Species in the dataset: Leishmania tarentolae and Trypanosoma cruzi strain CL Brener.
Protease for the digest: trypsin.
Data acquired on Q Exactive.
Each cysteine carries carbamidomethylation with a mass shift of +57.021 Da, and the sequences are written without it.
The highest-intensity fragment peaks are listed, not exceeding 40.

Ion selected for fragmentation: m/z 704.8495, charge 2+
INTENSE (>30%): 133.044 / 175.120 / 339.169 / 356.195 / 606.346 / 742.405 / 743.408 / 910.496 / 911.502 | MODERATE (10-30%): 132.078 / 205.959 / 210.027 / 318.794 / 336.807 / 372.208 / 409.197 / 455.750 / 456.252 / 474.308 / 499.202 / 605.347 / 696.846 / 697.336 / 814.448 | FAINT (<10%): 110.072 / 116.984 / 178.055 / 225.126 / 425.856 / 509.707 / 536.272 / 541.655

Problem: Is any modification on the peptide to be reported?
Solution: Yes, cyclisation to pyroglutamate on the N-terminus.

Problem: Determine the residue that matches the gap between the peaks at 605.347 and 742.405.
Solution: Gap: 137.058 | Match: histidine (H) | Residue mass: 137.059

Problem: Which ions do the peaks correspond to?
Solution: 339.17 -> b(3); 910.50 -> y(8); 742.41 -> y(6); 175.12 -> y(1); 133.04 -> immonium C(cam); 605.35 -> y(5); 499.20 -> b(4); 474.31 -> y(4); 456.25 -> y(8)++ isotope; 455.75 -> y(8)++; 225.13 -> b(2); 110.07 -> immonium H

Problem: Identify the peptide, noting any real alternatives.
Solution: [Gln->pyro-Glu]-QLNCPAHMTVVR, probability 0.90

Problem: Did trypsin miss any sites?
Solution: Missed cleavages: none.

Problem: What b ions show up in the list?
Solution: b2, b3 and b4.

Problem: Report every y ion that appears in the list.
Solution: y1, y4, y5, y6 and y8.